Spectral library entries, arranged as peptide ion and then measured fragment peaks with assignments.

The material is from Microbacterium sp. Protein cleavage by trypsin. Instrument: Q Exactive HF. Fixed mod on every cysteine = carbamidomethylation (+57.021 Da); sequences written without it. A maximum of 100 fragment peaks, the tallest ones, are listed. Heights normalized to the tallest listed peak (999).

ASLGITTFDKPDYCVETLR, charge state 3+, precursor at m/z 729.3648
159.077:151 (b2)
171.113:159 (internal-LG)
173.128:136 (internal-SL-CO)
175.121:240 (y1)
185.093:65 (internal-TT-H2O)
185.164:47
197.129:63 (internal-IT-H2O)
201.125:57 (internal-SL)
203.103:164 (internal-TT)
213.159:36
215.141:39 (internal-IT)
226.119:190
227.140:36
242.150:214
244.130:184 (internal-DK)
254.150:244 (b3-H2O)
258.147:100 (internal-SLG)
272.161:65 (b3)
311.172:119 (b4-H2O)
329.181:304 (b4)
332.161:48
355.198:46
364.151:41 (internal-TFD)
389.251:67 (y3)
414.271:64
465.201:60 (internal-TTFD)
518.296:43 (y4)
569.288:41
617.370:49 (y5)
777.391:66 (y6)
873.417:66
940.456:147 (y7)
941.462:167 (y7 13C)
1152.536:999 (y9)
1280.629:65 (y10)
1395.628:42
1396.666:113
Probability correct: 99%

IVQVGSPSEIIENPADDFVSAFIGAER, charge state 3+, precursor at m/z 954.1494
200.140:89 (internal-VQ-CO)
201.087:211 (internal-AE)
211.109:61
212.103:72 (internal-NP)
213.160:226 (b2)
226.156:63
228.135:283 (internal-VQ)
243.100:108
243.134:83 (internal-EI)
252.134:71
254.150:92
260.196:76
284.124:274 (internal-PAD)
289.163:108
296.124:65 (internal-PSE-H2O)
314.134:76 (internal-PSE)
314.172:97
339.203:84
341.219:708 (b3)
342.167:92
357.216:103
367.197:199
374.240:191
375.201:67 (y3)
399.153:536 (internal-PADD)
427.220:105 (internal-PSEI)
432.221:570 (y4)
440.288:74 (b4)
459.266:330
487.324:111
540.314:60
545.305:222 (y5)
546.224:94 (internal-PADDF)
572.358:96
573.279:59
584.339:98 (b6)
617.340:82
669.355:68
670.332:62
692.372:372 (y6)
719.421:200
725.378:70
741.382:109
746.385:230 (y7-NH3)
763.417:353 (y7)
783.422:96
798.403:92
848.464:215
850.440:999 (y8)
893.449:176
897.471:104 (b9)
919.504:200
927.468:113
943.587:74
949.511:605 (y9)
980.490:71
1010.552:193 (b10)
1020.545:221
1042.645:67
1063.518:236
1081.520:71 (y20-H2O²⁺)
1096.577:316 (y10)
1157.666:107
1176.607:480
1188.636:319
1194.617:322
1211.591:216 (y11)
1212.615:169
1286.711:176
1303.668:91
1326.632:284 (y12)
1349.709:71 (b13-NH3)
1366.726:76 (b13)
1397.647:76
1398.661:82
1494.724:501 (y14)
1496.698:68
1609.787:86
1667.952:115
Probability correct: 99%